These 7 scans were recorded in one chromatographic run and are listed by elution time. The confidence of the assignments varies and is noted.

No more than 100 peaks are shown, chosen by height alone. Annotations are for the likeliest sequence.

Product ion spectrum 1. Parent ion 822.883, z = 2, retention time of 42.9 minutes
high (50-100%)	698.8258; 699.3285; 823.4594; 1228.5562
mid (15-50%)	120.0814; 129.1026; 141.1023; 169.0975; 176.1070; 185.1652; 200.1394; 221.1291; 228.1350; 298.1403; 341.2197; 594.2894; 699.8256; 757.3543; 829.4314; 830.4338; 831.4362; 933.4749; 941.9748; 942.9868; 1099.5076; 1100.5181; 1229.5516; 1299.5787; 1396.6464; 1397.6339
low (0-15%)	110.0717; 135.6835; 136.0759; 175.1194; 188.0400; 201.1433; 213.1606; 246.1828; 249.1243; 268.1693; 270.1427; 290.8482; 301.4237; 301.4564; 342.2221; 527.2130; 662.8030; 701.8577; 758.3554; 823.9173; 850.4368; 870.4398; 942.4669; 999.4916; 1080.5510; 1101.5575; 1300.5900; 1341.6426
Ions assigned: imm F (120.0814), y1-H2O (129.1026), imm Y (136.0759), internal PA-CO (141.1023), internal PA (169.0975), a2 (221.1291), y2 (246.1828), b2 (249.1243), internal TPA (270.1427), internal PAE (298.1403), internal PAEGD[Carbamidomethyl] (527.2130), y5 (594.2894), y12(2+) (698.8258), y12(2+)+i (699.3285), y12(2+)+2i (699.8256), y6 (757.3543), y6+i (758.3554), y7 (870.4398), y9 (1099.5076), y9+i (1100.5181), y10 (1228.5562), y10+i (1229.5516), y11 (1299.5787), y11+i (1300.5900), y12 (1396.6464)
Putative peptide: FTPAEGD[Carbamidomethyl]IYSC[Carbamidomethyl]TVK
Probability: 0.70
Other contenders: -

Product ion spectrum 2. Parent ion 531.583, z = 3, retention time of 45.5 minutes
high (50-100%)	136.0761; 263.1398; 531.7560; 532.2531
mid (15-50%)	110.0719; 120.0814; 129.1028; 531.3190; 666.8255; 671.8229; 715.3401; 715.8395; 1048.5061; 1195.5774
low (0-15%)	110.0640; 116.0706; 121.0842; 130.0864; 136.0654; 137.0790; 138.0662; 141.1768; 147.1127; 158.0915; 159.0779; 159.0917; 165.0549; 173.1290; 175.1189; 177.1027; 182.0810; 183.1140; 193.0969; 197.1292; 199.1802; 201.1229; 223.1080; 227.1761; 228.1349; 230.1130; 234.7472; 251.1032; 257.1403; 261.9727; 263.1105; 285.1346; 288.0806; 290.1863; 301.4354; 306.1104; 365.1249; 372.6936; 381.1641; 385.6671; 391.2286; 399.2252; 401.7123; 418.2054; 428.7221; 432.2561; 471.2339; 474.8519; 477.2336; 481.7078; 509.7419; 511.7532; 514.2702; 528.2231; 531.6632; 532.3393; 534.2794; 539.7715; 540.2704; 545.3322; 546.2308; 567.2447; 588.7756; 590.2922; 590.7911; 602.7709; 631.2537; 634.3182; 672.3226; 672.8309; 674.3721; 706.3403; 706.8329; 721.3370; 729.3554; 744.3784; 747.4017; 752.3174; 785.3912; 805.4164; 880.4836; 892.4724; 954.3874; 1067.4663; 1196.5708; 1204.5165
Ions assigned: imm F (120.0814), imm F+i (121.0842), imm Y (136.0761), imm Y+i (137.0790), y1-NH3 (158.0915), y1 (175.1189), a2 (223.1080), b2 (251.1032), y6(2+) (401.7123), y3 (418.2054), y8(2+) (539.7715), y8(2+)+i (540.2704), y9(2+) (590.2922), y9(2+)+i (590.7911), y10(2+) (671.8229), y10(2+)+i (672.3226), y11-H2O(2+) (706.3403), y11-NH3(2+) (706.8329), y11(2+) (715.3401), y11(2+)+i (715.8395), y6-NH3 (785.3912)
Putative peptide: YSYTFELRDE[Carbamidomethyl]GR
Probability: 0.65
Other contenders: YSYTFELRD[Carbamidomethyl]EGR (prob. 0.10)

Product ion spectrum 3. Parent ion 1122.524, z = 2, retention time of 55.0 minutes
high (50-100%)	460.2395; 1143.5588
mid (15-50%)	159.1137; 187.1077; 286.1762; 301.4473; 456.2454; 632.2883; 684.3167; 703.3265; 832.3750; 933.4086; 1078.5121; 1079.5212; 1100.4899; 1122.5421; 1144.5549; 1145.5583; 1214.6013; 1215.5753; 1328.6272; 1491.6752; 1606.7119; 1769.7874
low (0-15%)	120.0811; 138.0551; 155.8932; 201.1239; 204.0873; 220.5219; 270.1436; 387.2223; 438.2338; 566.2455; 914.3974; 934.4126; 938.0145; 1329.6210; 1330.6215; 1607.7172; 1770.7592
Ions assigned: a2 (159.1137), b2 (187.1077), internal VT (201.1239), b3 (286.1762), b4 (387.2223), b5-H2O (456.2454), y4 (460.2395), y6 (632.2883), y7 (703.3265), y8 (832.3750), y9 (933.4086), y9+i (934.4126), y20(2+) (1078.5121), b10 (1100.4899), y11 (1143.5588), y11+i (1144.5549), y11+2i (1145.5583), y12 (1214.6013), y13 (1328.6272), y13+i (1329.6210), y13+2i (1330.6215), y14 (1491.6752), y15 (1606.7119), y15+i (1607.7172), y16 (1769.7874)
Putative peptide: SVVTSYDYNAPLTEAGDPTDK as its M+1 isotope
Probability: 0.99
Other contenders: -
Molecular formula: C97H147N23O38 | Bond coverage: 15 of 20 | From protein: Beta-galactosidase-1-like protein precursor (glb1l, F1QXE8)

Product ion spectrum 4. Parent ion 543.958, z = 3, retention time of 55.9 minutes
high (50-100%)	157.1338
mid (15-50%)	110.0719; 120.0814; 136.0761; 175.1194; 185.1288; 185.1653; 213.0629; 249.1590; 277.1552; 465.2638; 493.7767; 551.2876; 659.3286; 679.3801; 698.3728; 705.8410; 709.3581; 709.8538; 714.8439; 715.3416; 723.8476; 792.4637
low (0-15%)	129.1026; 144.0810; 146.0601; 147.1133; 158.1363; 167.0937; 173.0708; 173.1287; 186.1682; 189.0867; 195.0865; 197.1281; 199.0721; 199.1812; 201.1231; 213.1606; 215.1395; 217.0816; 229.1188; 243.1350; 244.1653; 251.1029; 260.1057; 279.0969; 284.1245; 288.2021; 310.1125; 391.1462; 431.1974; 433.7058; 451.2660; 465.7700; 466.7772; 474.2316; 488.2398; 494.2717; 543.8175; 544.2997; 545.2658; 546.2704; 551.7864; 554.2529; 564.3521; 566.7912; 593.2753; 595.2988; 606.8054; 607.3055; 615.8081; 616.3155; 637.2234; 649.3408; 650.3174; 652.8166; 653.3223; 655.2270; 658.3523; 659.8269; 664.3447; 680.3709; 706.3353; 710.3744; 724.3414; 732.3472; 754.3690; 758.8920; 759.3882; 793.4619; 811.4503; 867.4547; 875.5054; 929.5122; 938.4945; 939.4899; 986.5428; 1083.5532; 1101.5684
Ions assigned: imm H (110.0719), imm Y (136.0761), y1 (175.1194), a2 (185.1653), a2+i (186.1682), b2 (213.1606), y4 (554.2529), y9(2+) (566.7912), y10(2+) (595.2988), y11(2+) (652.8166), y11(2+)+i (653.3223), y12(2+) (709.3581), y12(2+)+i (709.8538), y6 (754.3690), y13(2+) (758.8920), y13(2+)+i (759.3882), y7 (867.4547), y8 (938.4945), y8+i (939.4899)
Putative peptide: LVIDGH[Carbamidomethyl]AITVYSER
Probability: 0.70
Other contenders: -

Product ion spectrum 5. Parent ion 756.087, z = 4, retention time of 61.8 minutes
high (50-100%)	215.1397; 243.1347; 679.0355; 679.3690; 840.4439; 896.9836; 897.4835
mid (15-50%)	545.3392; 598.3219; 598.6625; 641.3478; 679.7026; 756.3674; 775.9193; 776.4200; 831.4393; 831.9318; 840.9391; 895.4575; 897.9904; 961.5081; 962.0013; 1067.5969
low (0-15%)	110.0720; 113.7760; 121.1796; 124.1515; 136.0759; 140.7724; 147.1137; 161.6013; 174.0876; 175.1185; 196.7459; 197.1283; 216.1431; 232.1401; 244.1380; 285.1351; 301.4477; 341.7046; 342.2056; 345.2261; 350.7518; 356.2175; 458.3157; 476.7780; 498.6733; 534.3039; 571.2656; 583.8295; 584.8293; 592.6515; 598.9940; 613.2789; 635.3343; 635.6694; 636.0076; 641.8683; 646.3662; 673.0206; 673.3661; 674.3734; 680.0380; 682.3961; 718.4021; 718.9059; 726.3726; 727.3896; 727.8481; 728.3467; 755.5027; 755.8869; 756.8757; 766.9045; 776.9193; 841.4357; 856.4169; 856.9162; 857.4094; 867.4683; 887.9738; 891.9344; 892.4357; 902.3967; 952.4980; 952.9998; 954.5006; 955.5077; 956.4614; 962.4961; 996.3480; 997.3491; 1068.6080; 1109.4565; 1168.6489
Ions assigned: imm H (110.0720), imm Y (136.0759), y1 (175.1185), b2 (285.1351), b8(2+) (498.6733), y4 (571.2656), y12(2+) (727.8481), y12(2+)+i (728.3467), y15(2+) (856.4169), y15(2+)+i (856.9162), y16(2+) (891.9344), y16(2+)+i (892.4357), y8 (895.4575), y17(2+) (956.4614), b8 (996.3480), b8+i (997.3491), b9 (1109.4565)
Putative peptide: FHTDYGC[Carbamidomethyl]DIEAGSLC[Carbamidomethyl]VYHPGAVHC[Carbamidomethyl]VR as its M+1 isotope
Probability: 0.85
Other contenders: -
Molecular formula: C130H190N38O40S3 | Bond coverage: 9 of 25 | From protein: Sushi domain-containing protein 2 isoform X1 (susd2, A0AC58JNN6)

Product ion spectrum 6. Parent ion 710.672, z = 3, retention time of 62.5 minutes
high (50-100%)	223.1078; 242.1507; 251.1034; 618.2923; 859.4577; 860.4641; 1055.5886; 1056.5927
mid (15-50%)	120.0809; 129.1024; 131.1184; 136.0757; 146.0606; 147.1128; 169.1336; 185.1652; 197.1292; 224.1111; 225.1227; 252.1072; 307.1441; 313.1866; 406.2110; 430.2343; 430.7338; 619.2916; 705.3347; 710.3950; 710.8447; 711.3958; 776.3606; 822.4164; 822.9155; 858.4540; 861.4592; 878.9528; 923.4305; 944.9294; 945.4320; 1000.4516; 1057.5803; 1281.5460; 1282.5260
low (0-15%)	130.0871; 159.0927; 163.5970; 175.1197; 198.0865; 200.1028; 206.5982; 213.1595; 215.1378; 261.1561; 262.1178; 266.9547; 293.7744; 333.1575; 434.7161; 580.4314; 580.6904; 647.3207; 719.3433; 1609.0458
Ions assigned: imm F (120.0809), y1-H2O (129.1024), y1-NH3 (130.0871), y1 (147.1128), b2-NH3 (225.1227), b2 (242.1507), y2 (307.1441), b3 (313.1866), internal AFN (333.1575), y3 (406.2110), y5 (618.2923), y5+i (619.2916), y6 (719.3433), y7 (776.3606), y8 (923.4305), y16(2+) (944.9294), y16(2+)+i (945.4320), y17-NH3(2+) (1000.4516), y11 (1281.5460)
Putative peptide: IQAFNFKNN[Deamidated]EFGTPDVC[Carbamidomethyl]K
Probability: 0.50
Other contenders: IQAFNFKN[Deamidated]NEFGTPDVC[Carbamidomethyl]K (prob. 0.50)
From protein: Lysosome-associated membrane glycoprotein 1 (cd68, A0ACD6B5I3)

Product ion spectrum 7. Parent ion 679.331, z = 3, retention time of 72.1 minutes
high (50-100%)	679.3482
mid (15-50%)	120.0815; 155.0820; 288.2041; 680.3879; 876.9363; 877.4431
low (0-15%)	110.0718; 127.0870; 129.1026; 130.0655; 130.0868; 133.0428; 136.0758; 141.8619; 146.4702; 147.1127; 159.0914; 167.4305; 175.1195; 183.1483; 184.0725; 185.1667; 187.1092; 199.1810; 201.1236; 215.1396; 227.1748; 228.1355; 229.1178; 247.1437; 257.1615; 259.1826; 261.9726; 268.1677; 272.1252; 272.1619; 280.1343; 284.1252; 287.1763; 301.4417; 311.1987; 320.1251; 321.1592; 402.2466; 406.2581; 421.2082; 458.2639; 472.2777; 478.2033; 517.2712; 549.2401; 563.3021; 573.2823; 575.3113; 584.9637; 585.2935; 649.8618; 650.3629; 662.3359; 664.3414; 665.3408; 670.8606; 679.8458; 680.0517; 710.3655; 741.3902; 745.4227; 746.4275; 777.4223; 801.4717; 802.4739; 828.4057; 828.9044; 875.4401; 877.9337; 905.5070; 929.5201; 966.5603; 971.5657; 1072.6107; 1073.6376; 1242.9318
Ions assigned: imm F (120.0815), a2 (127.0870), b2 (155.0820), y1 (175.1195), y2-NH3 (257.1615), b3 (284.1252), y3 (402.2466), internal PEPP (421.2082), y4 (517.2712), y5 (664.3414), y5+i (665.3408), y6 (777.4223), y13(2+) (828.4057), y13(2+)+i (828.9044), y14(2+) (876.9363), y14(2+)+i (877.4431), y7 (905.5070)
Putative peptide: GPEPPFFDEDKLFN[Deamidated]QVR
Probability: 0.98
Other contenders: -
Molecular formula: C94H134N22O29 | Bond coverage: 9 of 16 | From protein: Neutral ceramidase (asah2, Q5W7F1)

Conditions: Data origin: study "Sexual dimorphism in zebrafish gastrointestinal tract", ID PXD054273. organism=Danio rerio. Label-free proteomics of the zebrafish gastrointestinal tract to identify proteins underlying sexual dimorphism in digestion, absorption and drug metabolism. Experimental condition: material: gastrointestinal tract. Digestion was done with trypsin. Spectra from Q Exactive HF, fragmentation method HCD.